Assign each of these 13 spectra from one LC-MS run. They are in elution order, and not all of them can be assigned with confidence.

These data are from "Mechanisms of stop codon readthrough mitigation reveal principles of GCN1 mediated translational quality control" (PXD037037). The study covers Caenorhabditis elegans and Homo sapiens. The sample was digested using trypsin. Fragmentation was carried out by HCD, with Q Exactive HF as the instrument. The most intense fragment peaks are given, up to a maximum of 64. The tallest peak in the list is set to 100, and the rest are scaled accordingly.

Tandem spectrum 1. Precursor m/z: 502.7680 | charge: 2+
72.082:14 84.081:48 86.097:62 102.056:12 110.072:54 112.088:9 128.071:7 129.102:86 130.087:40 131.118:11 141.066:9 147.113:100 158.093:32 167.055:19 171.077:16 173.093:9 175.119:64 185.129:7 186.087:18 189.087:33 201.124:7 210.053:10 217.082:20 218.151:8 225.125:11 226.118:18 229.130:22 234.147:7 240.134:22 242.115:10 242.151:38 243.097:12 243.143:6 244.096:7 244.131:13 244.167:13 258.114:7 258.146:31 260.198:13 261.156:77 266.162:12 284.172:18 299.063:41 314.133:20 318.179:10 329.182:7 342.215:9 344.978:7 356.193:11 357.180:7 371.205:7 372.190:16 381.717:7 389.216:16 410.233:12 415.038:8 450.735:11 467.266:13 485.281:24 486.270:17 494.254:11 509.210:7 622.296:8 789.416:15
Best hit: NAGHEIVHK (secure, 99%)
Chemical formula: C43H69N15O13
Share of listed intensity explained: 40%
Species: Caenorhabditis elegans
Peak annotations: imm V = 72.082, imm K-NH3 = 84.081, imm L/I = 86.097, imm E = 102.056, imm H = 110.072, y1-H2O = 129.102, y1-NH3 = 130.087, y1 = 147.113, a2 = 158.093, b2 = 186.087, y2-H2O = 266.162, y2 = 284.172, y6^2 = 381.717, precursor-NH3^2 = 494.254, b5 = 509.210, b6 = 622.296

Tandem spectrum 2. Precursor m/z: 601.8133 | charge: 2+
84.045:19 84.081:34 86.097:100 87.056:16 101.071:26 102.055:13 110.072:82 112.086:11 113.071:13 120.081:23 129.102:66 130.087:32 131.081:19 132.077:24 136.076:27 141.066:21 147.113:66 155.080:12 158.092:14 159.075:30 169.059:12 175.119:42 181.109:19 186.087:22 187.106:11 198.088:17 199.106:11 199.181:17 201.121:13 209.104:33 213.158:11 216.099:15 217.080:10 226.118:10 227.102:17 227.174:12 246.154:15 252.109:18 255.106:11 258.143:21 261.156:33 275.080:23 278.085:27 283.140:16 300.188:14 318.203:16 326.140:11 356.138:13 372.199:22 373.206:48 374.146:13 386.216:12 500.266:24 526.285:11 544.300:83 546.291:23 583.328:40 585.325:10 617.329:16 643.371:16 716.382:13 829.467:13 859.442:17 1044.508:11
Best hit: NC(+57.02)VIVAPTGSGK (secure, 99%)
Chemical formula: C50H87N15O17S
Share of listed intensity explained: 29%
Species: Caenorhabditis elegans
Peak annotations: imm K-NH3 = 84.081, imm L/I = 86.097, a1 = 87.056, y1-H2O = 129.102, y1-NH3 = 130.087, y1 = 147.113, y2-NH3 = 187.106, b2 = 275.080, b3-H2O = 356.138, b3 = 374.146, y6 = 546.291, y7 = 617.329, y8 = 716.382, y9 = 829.467

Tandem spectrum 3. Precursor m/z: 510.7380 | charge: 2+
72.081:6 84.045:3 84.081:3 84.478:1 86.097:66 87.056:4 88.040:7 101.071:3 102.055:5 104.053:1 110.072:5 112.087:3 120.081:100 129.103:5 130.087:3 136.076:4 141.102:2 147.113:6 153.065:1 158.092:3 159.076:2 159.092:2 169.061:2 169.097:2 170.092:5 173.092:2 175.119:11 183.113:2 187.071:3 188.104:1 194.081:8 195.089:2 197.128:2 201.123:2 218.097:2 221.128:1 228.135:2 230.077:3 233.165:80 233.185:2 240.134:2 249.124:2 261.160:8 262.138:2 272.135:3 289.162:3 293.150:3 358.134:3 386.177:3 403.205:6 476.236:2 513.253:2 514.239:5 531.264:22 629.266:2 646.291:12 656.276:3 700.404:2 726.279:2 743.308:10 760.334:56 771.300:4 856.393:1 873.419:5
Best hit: NMDAIDVDK (probable, 90%)
Chemical formula: C41H69N11O17S
Share of listed intensity explained: 21%
Species: Caenorhabditis elegans
Peak annotations: imm V = 72.081, imm K-NH3 = 84.081, imm L/I = 86.097, a1 = 87.056, imm D = 88.040, imm M = 104.053, y1-H2O = 129.103, y1-NH3 = 130.087, y1 = 147.113, a2 = 218.097, y2 = 262.138, y4 = 476.236

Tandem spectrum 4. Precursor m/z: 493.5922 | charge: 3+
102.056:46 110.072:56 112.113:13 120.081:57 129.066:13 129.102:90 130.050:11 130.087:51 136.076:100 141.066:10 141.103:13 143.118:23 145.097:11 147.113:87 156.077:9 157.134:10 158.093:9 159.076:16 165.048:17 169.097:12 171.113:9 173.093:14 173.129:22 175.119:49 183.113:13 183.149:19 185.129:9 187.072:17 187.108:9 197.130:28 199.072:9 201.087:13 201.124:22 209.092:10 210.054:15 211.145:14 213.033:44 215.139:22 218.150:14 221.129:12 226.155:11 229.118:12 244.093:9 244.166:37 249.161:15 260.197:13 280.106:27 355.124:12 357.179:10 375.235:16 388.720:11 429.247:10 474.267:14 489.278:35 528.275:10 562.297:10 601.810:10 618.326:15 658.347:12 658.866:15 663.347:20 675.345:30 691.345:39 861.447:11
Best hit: YLREELGENTVR (secure, 99%)
Chemical formula: C63H103N19O22
Share of listed intensity explained: 30%
Species: Caenorhabditis elegans
Peak annotations: imm E = 102.056, imm Y = 136.076, y1-NH3 = 158.093, y1 = 175.119, a2 = 249.161, y3 = 375.235, y4 = 489.278, internal LREE = 528.275, b4 = 562.297, y10^2 = 601.810, y5 = 618.326, y11^2 = 658.347, a5 = 663.347, y6 = 675.345, b5 = 691.345, b7 = 861.447

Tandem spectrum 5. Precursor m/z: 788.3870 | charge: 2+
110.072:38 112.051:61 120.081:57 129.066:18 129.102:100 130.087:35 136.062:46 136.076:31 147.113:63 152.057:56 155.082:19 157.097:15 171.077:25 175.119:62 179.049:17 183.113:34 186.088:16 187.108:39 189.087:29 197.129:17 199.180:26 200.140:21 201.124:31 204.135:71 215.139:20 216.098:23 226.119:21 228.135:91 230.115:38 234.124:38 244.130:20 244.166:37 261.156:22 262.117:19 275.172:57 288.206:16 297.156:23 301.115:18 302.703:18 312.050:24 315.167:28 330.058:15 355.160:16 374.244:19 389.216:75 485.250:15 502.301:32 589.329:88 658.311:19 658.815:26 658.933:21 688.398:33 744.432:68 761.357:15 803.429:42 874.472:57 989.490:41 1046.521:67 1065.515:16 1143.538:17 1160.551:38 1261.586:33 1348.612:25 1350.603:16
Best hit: AGVSTNGDADVSLNAGK (secure, 99%)
Chemical formula: C63H106N20O27
Share of listed intensity explained: 58%
Species: Caenorhabditis elegans
Peak annotations: b2 = 129.066, y1-H2O = 129.102, y1-NH3 = 130.087, y1 = 147.113, internal GV = 157.097, internal ST-H2O = 171.077, internal SL-H2O = 183.113, internal NA = 186.088, y2-NH3 = 187.108, internal ST = 189.087, a3 = 200.140, internal SL = 201.124, y2 = 204.135, internal TN = 216.098, internal GVS-H2O = 226.119, b3 = 228.135, internal GVS = 244.130, y3 = 275.172, b4-H2O = 297.156, b4 = 315.167, y4 = 389.216, y5 = 502.301, y6 = 589.329, y7 = 688.398, y8 = 803.429, y9 = 874.472, y10 = 989.490, y11 = 1046.521, y12-NH3 = 1143.538, y12 = 1160.551, y13 = 1261.586

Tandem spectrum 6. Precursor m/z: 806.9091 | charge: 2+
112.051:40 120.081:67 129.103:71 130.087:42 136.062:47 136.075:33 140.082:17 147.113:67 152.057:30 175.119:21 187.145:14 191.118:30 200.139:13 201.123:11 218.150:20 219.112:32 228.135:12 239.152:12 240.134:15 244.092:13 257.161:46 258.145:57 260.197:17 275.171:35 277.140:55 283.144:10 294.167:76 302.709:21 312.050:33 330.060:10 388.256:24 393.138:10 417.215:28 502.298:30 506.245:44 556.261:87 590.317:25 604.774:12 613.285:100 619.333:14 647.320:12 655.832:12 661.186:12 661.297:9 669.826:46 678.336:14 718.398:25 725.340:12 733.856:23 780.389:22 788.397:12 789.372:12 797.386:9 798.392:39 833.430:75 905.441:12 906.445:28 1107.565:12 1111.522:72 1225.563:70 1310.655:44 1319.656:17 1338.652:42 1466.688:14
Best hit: HRPDLVDYDNLQK (secure, 99%)
Chemical formula: C70H109N21O23
Share of listed intensity explained: 69%
Species: Caenorhabditis elegans
Peak annotations: y1-H2O = 129.103, y1-NH3 = 130.087, imm Y = 136.075, y1 = 147.113, internal NL-CO = 200.139, internal NL = 228.135, y2-H2O = 257.161, y2-NH3 = 258.145, y2 = 275.171, b2-NH3 = 277.140, b2 = 294.167, y3 = 388.256, internal YDN = 393.138, b7^2 = 417.215, y4 = 502.298, b4 = 506.245, b9^2 = 556.261, b10-NH3^2 = 604.774, b10^2 = 613.285, b5 = 619.333, b11^2 = 669.826, b6 = 718.398, b12-NH3^2 = 725.340, b12^2 = 733.856, y6 = 780.389, precursor-NH3^2 = 798.392, b7 = 833.430, y9 = 1107.565, b9 = 1111.522, b10 = 1225.563, a11 = 1310.655, y11 = 1319.656, b11 = 1338.652, b12 = 1466.688

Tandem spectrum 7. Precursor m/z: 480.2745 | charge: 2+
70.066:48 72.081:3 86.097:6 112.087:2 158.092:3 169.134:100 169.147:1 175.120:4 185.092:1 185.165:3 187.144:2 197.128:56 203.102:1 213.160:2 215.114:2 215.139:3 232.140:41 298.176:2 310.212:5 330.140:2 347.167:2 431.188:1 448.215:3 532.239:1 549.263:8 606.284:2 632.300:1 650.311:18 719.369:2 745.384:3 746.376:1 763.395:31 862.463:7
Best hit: EIEIAVTGK (uncertain, 60%)
Peak annotations: imm V = 72.081, imm L/I = 86.097, a2 = 215.139

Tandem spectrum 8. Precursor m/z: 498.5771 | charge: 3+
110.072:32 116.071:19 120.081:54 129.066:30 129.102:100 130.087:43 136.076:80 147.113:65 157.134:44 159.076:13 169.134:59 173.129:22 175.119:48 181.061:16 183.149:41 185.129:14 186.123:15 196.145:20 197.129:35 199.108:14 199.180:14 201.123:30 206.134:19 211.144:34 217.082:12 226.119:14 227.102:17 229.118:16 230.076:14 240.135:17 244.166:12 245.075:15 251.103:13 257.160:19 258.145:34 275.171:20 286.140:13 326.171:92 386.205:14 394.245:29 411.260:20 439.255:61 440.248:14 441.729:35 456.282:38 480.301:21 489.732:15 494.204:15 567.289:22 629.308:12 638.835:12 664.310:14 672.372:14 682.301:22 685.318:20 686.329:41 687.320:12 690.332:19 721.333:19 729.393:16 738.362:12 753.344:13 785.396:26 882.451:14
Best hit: NDLQGYINTHYR (uncertain, 60%)
Peak annotations: imm H = 110.072, imm Y = 136.076, y1 = 175.119, b2 = 230.076, y5 = 690.332, y6-H2O = 785.396

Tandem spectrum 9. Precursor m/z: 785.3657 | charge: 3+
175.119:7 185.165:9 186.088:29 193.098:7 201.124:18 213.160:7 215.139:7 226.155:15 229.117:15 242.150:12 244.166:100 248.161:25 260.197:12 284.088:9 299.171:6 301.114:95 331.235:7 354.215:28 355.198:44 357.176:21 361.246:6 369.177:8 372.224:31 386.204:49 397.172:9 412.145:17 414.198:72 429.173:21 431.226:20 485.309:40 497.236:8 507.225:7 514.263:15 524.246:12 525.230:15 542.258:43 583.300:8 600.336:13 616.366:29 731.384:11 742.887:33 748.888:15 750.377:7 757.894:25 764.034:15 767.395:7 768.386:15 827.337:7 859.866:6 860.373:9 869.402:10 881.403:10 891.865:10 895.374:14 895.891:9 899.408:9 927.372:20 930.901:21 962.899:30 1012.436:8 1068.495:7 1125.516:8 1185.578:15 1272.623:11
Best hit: YRMEM(+15.99)LYEGPHDDEAAVAIK (uncertain, 55%) or YRM(+15.99)EMLYEGPHDDEAAVAIK (outside chance, 30%)
Species: Caenorhabditis elegans
Peak annotations (first sequence): y2 = 260.197, y3 = 331.235, y11^2 = 583.300, precursor-CH4SO^3 = 764.034, b13^2 = 827.337, b14^2 = 891.865, b15^2 = 927.372, b16^2 = 962.899, b17^2 = 1012.436

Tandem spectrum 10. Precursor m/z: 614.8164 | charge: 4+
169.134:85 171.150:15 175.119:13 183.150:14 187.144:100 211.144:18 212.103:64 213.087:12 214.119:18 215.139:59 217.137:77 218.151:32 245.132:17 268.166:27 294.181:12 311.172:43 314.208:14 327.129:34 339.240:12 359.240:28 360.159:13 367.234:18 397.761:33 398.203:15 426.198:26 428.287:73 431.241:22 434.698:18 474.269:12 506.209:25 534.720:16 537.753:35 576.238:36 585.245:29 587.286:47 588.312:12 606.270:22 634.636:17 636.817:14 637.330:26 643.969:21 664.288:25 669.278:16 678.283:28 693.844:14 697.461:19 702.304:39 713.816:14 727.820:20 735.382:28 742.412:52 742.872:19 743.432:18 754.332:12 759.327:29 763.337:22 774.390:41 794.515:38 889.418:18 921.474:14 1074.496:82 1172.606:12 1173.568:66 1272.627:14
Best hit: EREATDGHDGTWVAHPGLVPLAK (secure, 99%)
Chemical formula: C108H166N32O34
Share of listed intensity explained: 33%
Species: Caenorhabditis elegans
Peak annotations: y2 = 218.151, internal PGL = 268.166, y3-NH3 = 314.208, internal PGLV = 367.234, y8^2 = 397.761, y4 = 428.287, b9^2 = 506.209, b10^2 = 534.720, b11-H2O^2 = 576.238, b11^2 = 585.245, b5 = 587.286, b17^3 = 606.270, b18^3 = 643.969, b12-H2O^2 = 669.278, b12^2 = 678.283, y7 = 697.461, b6 = 702.304, b13^2 = 727.820, b14-H2O^2 = 754.332, b7 = 759.327, b14^2 = 763.337, y8 = 794.515

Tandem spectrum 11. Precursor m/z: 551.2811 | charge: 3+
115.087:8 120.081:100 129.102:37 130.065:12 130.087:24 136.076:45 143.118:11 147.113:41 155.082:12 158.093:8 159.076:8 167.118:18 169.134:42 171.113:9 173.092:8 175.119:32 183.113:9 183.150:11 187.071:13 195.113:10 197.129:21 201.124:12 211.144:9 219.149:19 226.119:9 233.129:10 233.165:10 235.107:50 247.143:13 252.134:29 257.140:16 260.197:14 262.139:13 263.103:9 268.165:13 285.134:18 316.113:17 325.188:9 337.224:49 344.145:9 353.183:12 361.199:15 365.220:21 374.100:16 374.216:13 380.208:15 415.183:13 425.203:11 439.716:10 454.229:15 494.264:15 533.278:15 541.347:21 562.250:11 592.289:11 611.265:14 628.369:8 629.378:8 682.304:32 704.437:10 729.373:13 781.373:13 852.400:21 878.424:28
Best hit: FVADEVIPVAGEYDK (secure, 99%)
Chemical formula: C76H114N16O25
Share of listed intensity explained: 42%
Species: Caenorhabditis elegans
Peak annotations: imm F = 120.081, y1-H2O = 129.102, y1-NH3 = 130.087, imm Y = 136.076, y1 = 147.113, a2 = 219.149, b2 = 247.143, y2 = 262.139, internal PVA = 268.165, internal ADE = 316.113, internal PVAG = 325.188, internal DEV = 344.145, internal VADE = 415.183, y3 = 425.203, y8^2 = 439.716, internal PVAGE = 454.229, b5 = 562.250, y5 = 611.265, y6 = 682.304, y7 = 781.373, y8 = 878.424

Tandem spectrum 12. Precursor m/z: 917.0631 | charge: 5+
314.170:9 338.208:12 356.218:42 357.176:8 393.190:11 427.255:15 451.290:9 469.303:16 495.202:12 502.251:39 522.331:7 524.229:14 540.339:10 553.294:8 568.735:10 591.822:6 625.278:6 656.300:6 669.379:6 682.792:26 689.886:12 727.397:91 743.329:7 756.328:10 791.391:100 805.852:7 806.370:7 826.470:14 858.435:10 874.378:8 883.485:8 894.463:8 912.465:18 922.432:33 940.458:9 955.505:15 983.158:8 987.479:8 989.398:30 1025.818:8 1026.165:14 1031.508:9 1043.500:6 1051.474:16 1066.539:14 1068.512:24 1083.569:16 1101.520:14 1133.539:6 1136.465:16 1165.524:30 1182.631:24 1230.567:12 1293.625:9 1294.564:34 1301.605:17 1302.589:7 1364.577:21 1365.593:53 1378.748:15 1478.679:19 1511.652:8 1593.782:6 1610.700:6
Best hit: RPTADDSMDFLDFVTAKPEKPEQVVEEQPVVQEVPKPEEK (probable, 90%)
Chemical formula: C202H318N50O69S
Share of listed intensity explained: 45%
Species: Caenorhabditis elegans
Peak annotations: internal EQV = 357.176, b9^2 = 495.202, y4 = 502.251, internal PEQVV = 553.294, b10^2 = 568.735, y10^2 = 591.822, b11^2 = 625.278, b6 = 656.300, b12^2 = 682.792, y12^2 = 689.886, y6 = 727.397, b7 = 743.329, b13^2 = 756.328, b14^2 = 805.852, y7 = 826.470, b8 = 874.378, y8 = 955.505, b9 = 989.398, b27^3 = 1025.818, y9-NH3 = 1066.539, b28^3 = 1068.512, y9 = 1083.569, b10 = 1136.465, y10 = 1182.631, b23-NH3^2 = 1301.605, b12 = 1364.577, y12 = 1378.748, b13 = 1511.652, b14 = 1610.700

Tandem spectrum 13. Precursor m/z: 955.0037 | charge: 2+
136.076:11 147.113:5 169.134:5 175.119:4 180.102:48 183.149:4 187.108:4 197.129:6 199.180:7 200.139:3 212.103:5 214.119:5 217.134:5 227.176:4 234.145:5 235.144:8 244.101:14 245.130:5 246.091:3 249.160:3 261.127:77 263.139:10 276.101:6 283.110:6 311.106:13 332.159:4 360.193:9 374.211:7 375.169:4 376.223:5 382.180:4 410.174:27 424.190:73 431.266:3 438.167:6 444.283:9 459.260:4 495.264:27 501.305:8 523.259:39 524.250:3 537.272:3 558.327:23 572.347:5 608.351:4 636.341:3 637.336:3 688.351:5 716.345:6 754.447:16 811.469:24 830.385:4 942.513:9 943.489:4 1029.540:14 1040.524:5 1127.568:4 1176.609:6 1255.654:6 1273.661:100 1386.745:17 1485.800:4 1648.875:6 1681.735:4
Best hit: IM(+15.99)YVIPFSMGPVGGPLSK (secure, 99%)
Chemical formula: C89H141N19O23S2
Share of listed intensity explained: 79%
Species: Caenorhabditis elegans
Peak annotations: imm Y = 136.076, y1 = 147.113, b2-CH4SO = 197.129, internal GGP = 212.103, internal VGG = 214.119, internal PF-CO = 217.134, y2 = 234.145, internal YV-CO = 235.144, internal PF = 245.130, b2 = 261.127, internal YV = 263.139, internal SMG = 276.101, internal M(+15.99)Y-CO = 283.110, internal M(+15.99)Y = 311.106, internal PFS = 332.159, b3-CH4SO = 360.193, internal YVI = 376.223, internal M(+15.99)YV = 410.174, b3 = 424.190, y4 = 444.283, b4-CH4SO = 459.260, a4 = 495.264, y5 = 501.305, b4 = 523.259, y6 = 558.327, b5-CH4SO = 572.347, a5 = 608.351, b5 = 636.341, y13^2 = 637.336, y8 = 754.447, y9 = 811.469, y10 = 942.513, y11 = 1029.540, y12 = 1176.609, y13-H2O = 1255.654, y13 = 1273.661, y14 = 1386.745, y15 = 1485.800, y16 = 1648.875